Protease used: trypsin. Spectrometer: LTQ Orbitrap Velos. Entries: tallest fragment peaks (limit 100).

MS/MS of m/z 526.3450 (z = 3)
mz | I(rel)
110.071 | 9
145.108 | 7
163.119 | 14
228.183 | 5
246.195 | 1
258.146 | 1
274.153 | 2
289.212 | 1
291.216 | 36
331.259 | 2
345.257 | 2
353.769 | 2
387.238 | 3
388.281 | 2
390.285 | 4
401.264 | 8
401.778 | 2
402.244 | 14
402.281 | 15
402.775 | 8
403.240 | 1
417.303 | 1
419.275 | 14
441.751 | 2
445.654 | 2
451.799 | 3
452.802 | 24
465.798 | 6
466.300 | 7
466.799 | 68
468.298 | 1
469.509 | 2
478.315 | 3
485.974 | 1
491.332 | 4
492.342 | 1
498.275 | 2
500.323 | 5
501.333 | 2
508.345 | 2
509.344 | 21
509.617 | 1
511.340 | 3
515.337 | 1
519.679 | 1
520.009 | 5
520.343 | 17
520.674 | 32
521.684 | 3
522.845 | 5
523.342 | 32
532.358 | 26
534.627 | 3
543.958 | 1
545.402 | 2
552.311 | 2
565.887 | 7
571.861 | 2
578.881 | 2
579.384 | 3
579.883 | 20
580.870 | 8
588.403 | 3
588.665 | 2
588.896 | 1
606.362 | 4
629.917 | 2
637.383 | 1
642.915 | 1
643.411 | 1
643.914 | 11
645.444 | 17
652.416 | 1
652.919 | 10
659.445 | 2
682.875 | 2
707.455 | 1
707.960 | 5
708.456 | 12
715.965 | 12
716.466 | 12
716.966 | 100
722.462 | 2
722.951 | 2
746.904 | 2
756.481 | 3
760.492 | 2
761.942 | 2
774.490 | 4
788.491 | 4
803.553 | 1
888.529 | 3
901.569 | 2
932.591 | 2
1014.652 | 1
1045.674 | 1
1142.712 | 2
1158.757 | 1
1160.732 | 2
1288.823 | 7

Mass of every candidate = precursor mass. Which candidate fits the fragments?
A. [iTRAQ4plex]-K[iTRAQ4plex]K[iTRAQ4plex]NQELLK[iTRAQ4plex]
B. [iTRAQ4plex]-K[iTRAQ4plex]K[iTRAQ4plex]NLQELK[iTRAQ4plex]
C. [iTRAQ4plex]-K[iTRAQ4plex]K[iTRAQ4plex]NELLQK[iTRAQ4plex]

C, peptide [iTRAQ4plex]-K[iTRAQ4plex]K[iTRAQ4plex]NELLQK[iTRAQ4plex]. How many b and y ions does each candidate match? 11 for A, 11 for B and 19 for C.

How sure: confident
Explained peaks: 145.108 intact tag, 291.216 y1, 345.257 b2++, 401.264 y2-H2O, 402.244 y2-NH3, 402.281 b3++, 417.303 b1, 419.275 y2, 466.799 b4++, 515.337 y3-NH3, 520.343 p-H2O+++, 520.674 p-NH3+++, 523.342 b5++, 532.358 y3, 571.861 y7-H2O++, 579.883 b6++, 580.870 y7++, 643.914 b7++, 645.444 y4, 756.481 y5-H2O, 774.490 y5, 803.553 b3, 888.529 y6, 932.591 b4, 1045.674 b5, 1142.712 y7-H2O, 1158.757 b6, 1160.732 y7